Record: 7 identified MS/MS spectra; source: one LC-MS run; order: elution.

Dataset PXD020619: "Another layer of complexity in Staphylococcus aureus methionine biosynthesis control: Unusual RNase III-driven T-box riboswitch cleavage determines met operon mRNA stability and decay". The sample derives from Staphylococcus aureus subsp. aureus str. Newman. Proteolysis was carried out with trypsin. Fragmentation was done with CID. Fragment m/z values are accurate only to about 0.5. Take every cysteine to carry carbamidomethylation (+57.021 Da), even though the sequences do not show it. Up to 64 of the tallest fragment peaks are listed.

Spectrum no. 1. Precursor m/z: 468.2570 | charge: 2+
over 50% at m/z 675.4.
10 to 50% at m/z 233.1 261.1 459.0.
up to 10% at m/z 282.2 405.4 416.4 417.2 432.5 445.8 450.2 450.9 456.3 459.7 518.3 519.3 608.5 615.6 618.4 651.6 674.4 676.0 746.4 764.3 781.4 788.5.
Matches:
* FIGNSYVK[Label:13C(6)15N(2)] | 99%
Theoretical neutral mass: 934.5004 Da
Labelled peaks: 675.4 y6 | 233.1 a2 | 261.1 b2 | 459.0 prec-H2O++ | 788.5 y7 | 519.3 b5 | 781.4 b7

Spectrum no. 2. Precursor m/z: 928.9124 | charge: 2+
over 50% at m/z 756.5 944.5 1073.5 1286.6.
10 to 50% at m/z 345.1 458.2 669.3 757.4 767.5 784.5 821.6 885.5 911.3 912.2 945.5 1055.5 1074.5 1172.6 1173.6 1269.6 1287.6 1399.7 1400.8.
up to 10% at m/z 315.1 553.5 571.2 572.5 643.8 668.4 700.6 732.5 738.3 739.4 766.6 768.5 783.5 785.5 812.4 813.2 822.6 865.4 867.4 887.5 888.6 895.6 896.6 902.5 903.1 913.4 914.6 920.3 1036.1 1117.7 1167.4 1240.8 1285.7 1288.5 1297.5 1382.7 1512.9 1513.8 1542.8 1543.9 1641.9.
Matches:
* SQEILNVEGMSCGHCK[Label:13C(6)15N(2)] | 99%
Theoretical neutral mass: 1855.8106 Da; Source protein: Copper chaperone CopZ (copZ, A6QK48); Position in protein: 2-17
Labelled peaks: 1073.5 y9 | 1286.6 y11 | 944.5 y8 | 756.5 a7 or y6 | 1399.7 y12 | 1172.6 y10 | 1287.6 y11 M+1 | 1074.5 y9 M+1 | 784.5 b7 | 821.6 y14++ | 1400.8 y12 M+1 | 945.5 y8 M+1 | 1055.5 y9-H2O | 767.5 b7-NH3 | 458.2 b4 | 1269.6 y11-NH3 | 669.3 y5 | 345.1 b3 | 885.5 y15++ | 1173.6 y10 M+1 | 700.6 y12++ | 887.5 y7 | 668.4 b6-NH3 | 896.6 b8-NH3 | 1542.8 b14 | 1382.7 y12-NH3 | 1512.9 y13 | 739.4 y6-NH3 | 895.6 b8-H2O | 1543.9 b14 M+1 | 785.5 b7 M+1 | 738.3 y6-H2O | 643.8 y11++ | 766.6 b7-H2O | 553.5 b5-H2O | 1513.8 y13 M+1 | 1641.9 y14 | 315.1 y2 | 888.6 y7 M+1 | 768.5 b7-NH3 M+1

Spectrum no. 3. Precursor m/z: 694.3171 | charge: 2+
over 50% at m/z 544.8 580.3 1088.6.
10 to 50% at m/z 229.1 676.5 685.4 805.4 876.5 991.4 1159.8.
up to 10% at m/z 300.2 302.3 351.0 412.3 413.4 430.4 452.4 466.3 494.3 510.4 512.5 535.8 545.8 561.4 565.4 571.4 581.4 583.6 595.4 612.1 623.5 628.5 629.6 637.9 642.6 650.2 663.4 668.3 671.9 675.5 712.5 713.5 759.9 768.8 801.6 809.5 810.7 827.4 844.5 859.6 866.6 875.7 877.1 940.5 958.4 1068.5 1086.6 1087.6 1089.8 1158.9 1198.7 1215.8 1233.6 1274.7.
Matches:
* IDAPDAEDMQFK[Label:13C(6)15N(2)] | 99%
Theoretical neutral mass: 1386.6217 Da
Labelled peaks: 580.3 y10++ | 544.8 y9++ | 1088.6 y9 | 676.5 y5 | 685.4 prec-H2O++ | 805.4 y6 | 1159.8 y10 | 991.4 y8 | 876.5 y7 | 229.1 b2 | 300.2 b3 | 1086.6 b10 | 1274.7 y11 | 561.4 y4 | 565.4 b6-H2O | 827.4 b8 | 1089.8 y9 M+1 | 1233.6 b11 | 494.3 b5-H2O | 571.4 y10-H2O++ | 535.8 y9-H2O++ | 712.5 b7 | 809.5 b8-H2O | 430.4 y3 | 1068.5 b10-H2O | 940.5 b9-H2O | 637.9 y11++ | 713.5 b7 M+1 | 958.4 b9 | 302.3 y2

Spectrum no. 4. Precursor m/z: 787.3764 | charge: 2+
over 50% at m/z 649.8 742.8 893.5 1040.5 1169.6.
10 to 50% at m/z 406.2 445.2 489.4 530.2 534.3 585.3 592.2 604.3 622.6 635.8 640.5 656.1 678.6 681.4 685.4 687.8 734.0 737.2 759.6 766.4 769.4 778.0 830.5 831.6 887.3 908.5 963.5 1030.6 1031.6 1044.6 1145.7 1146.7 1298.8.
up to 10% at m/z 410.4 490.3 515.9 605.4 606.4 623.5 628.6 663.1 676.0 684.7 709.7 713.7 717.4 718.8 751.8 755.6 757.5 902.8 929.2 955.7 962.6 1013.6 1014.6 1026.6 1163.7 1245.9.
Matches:
* SAEEIK[Label:13C(6)15N(2)]QVFEEADA | 99%
Theoretical neutral mass: 1572.7399 Da; Source protein: Mannitol-specific phosphotransferase enzyme IIA component (mtlF, P0A0D7); Position in protein: 131-144
Labelled peaks: 893.5 b8 | 742.8 b13++ | 1040.5 b9 | 1169.6 b10 | 685.4 b12++ | 681.4 y6 | 778.0 prec-H2O++ | 1298.8 b11 | 530.2 b5 | 1044.6 y9 | 908.5 y8 | 534.3 y5 | 1026.6 y9-H2O

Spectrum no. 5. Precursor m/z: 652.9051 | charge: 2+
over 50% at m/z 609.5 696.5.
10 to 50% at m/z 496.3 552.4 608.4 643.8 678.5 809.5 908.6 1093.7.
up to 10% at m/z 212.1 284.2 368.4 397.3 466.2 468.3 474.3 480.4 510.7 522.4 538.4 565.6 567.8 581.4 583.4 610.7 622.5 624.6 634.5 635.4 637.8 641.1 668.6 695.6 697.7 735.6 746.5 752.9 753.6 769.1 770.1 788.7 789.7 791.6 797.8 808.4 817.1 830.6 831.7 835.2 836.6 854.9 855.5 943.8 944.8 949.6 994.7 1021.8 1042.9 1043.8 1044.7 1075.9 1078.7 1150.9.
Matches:
* GLLIVLSGPSGVGK[Label:13C(6)15N(2)] | 99%
Theoretical neutral mass: 1303.7955 Da; Source protein: Guanylate kinase (gmk, P65219); Position in protein: 6-19
Labelled peaks: 609.5 b6 or y7 | 696.5 y8 or b7 | 809.5 y9 | 1093.7 b12 | 908.6 y10 | 552.4 y6 | 643.8 prec-H2O++ | 496.3 b5 | 678.5 b7-H2O | 753.6 b8 | 397.3 b4 | 581.4 a6 | 735.6 b8-H2O | 1021.8 y11 | 284.2 b3 | 468.3 a5 | 212.1 y2 | 994.7 b11 | 791.6 y9-H2O | 368.4 y4

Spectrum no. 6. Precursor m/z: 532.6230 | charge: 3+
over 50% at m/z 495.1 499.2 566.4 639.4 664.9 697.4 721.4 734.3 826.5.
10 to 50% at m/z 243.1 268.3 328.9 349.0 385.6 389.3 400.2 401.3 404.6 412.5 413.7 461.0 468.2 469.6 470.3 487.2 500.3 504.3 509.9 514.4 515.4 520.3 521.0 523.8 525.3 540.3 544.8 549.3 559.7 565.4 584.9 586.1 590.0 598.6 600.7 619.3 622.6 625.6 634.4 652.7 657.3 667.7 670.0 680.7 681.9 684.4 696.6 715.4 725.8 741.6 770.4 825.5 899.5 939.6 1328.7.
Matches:
* GAEAAVSAIEMANLLK[Label:13C(6)15N(2)] | 99%
Theoretical neutral mass: 1594.8480 Da; Source protein: 6,7-dimethyl-8-ribityllumazine synthase (ribH, A6QHU9); Position in protein: 135-150
Labelled peaks: 639.4 b8-H2O | 826.5 y7 | 499.2 b6 | 697.4 y6 | 734.3 y14++ | 566.4 y5 | 721.4 b15++ | 664.9 b14++ | 899.5 b10 | 657.3 b8 | 549.3 y10++ | 470.3 y8++ | 400.2 b5 | 670.0 y13++ | 770.4 b9 | 634.4 y12++ | 540.3 y10-H2O++ | 1328.7 b14 | 385.6 b9++ | 500.3 b6 M+1 | 939.6 y8 | 268.3 y2 | 590.0 y11-H2O++

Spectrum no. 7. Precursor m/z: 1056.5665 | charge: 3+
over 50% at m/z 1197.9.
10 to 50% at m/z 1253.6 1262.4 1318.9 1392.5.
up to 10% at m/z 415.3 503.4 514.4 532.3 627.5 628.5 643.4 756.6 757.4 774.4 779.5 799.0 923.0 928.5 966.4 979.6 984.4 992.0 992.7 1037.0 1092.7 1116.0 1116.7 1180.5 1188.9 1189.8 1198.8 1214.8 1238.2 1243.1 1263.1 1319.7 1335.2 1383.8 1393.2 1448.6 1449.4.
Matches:
* TVALFIEPISNPQMIAIDVK[Label:13C(6)15N(2)]PYYQLCK[Label:13C(6)15N(2)] | 90%
Theoretical neutral mass: 3166.6781 Da; Source protein: homocysteine desulfhydrase (NWMN_0351, A0A0H3KEB2); Position in protein: 133-159
Labelled peaks: 1197.9 y20++ | 1262.4 y21++ | 1318.9 y22++ | 1392.5 y23++ | 1253.6 y21-NH3++ or y21-H2O++ | 627.5 b6-H2O | 1092.7 y18++ | 756.6 b7-H2O | 774.4 b7 | 514.4 b5-H2O | 1214.8 y9 | 1188.9 y20-H2O++ | 628.5 b6-H2O M+1